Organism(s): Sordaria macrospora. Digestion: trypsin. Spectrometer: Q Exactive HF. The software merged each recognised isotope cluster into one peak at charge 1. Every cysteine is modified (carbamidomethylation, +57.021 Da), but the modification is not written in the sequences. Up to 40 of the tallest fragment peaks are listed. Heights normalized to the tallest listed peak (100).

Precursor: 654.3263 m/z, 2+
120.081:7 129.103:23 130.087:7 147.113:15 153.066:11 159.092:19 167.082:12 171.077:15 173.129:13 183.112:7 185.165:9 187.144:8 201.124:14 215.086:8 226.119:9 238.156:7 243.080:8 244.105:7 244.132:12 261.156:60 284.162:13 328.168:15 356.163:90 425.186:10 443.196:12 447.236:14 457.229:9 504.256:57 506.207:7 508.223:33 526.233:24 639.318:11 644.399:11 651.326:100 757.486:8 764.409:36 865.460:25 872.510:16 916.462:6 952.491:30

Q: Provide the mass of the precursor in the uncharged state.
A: A neutral mass of 1306.638 Da follows from (m/z − 1.00728) × 2.

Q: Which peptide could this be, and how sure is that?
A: [Gln->pyro-Glu]-QMLSTIFGWNK
Assignment confidence: almost certain

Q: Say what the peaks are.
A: 120.081 [F immonium], 129.103 [y1-H2O], 130.087 [y1-NH3], 147.113 [y1], 159.092 [W immonium], 173.129 [internal LS-CO], 183.112 [internal LS-H2O], 201.124 [internal LS], 215.086 [a2], 243.080 [b2], 244.132 [y2-NH3], 261.156 [y2], 328.168 [a3], 356.163 [b3], 425.186 [b4-H2O], 443.196 [b4], 447.236 [y3], 504.256 [y4], 526.233 [b5-H2O], 639.318 [b6-H2O], 651.326 [y5], 764.409 [y6], 865.460 [y7], 952.491 [y8]

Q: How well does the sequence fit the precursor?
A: From the calculated m/z, 654.3263, an error of 0.0 ppm follows.

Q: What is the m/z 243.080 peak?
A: mz=243.080; ion=b2; description=the first 2 residues (QM), charge 1+

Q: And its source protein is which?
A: Gem-associated protein 5 TPR domain-containing protein (SMACR_02471, A0A8S8ZVF9), residues 547 to 557.

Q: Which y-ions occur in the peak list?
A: y1, y2, y3, y4, y5, y6, y7 and y8.